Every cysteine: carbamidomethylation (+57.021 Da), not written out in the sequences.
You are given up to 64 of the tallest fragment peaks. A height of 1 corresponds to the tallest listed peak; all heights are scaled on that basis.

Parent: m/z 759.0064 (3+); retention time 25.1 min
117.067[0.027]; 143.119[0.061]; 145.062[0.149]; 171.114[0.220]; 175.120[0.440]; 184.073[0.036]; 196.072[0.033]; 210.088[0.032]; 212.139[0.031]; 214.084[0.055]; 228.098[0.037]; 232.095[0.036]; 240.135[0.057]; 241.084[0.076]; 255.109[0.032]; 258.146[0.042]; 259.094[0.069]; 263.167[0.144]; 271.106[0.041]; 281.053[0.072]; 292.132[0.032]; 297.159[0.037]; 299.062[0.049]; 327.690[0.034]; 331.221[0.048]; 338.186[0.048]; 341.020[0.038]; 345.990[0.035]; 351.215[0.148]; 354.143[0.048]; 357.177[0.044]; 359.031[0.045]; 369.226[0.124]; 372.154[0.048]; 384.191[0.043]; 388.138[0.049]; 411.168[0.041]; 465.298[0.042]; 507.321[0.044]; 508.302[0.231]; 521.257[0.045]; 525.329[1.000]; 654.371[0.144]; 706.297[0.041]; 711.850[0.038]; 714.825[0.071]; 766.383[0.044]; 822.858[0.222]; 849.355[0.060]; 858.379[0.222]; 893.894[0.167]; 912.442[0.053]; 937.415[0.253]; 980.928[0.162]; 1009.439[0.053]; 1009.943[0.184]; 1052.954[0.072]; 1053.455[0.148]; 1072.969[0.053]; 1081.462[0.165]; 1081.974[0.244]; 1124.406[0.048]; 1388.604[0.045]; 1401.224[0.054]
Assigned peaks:
m/z 525.329: y4+
m/z 175.120: y1+
m/z 937.415: y16++
m/z 508.302: y4-NH3+
m/z 822.858: y13++
m/z 858.379: y14++
m/z 171.114: b2+
m/z 893.894: y15++
m/z 1081.462: y20++
m/z 980.928: y17++
m/z 145.062: internal GS
m/z 351.215: internal PPR
m/z 1053.455: y19++ iso1
m/z 654.371: y5+
m/z 263.167: y4++
m/z 241.084: internal EE-H2O
m/z 1052.954: y19++
m/z 714.825: y11++
m/z 259.094: internal EE
m/z 143.119: a2+
m/z 240.135: b3-H2O+
m/z 214.084: internal SGS-H2O
m/z 1009.439: y18++
m/z 388.138: internal EEE
m/z 331.221: y2+
m/z 521.257: y8++
m/z 766.383: y6-NH3+
m/z 507.321: y4-H2O+
m/z 384.191: b5-H2O+
m/z 258.146: b3+
m/z 297.159: b4-H2O+
m/z 232.095: internal SGS
m/z 327.690: y5++
m/z 117.067: internal GS-CO
Peptide matches: {"LGSGSSAASEEEEEEEEPPRR": 0.99}
Error: +3.9 ppm
Cleavages seen: 14 of 20
Protein: Kinesin-like protein KIF7 (KIF7, Q2M1P5)
Location: 615-635
Organism: Homo sapiens
Neutral mass: 2273.997 Da

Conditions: The sample derives from Homo sapiens. The digesting enzyme was trypsin. Fragmentation mode: HCD.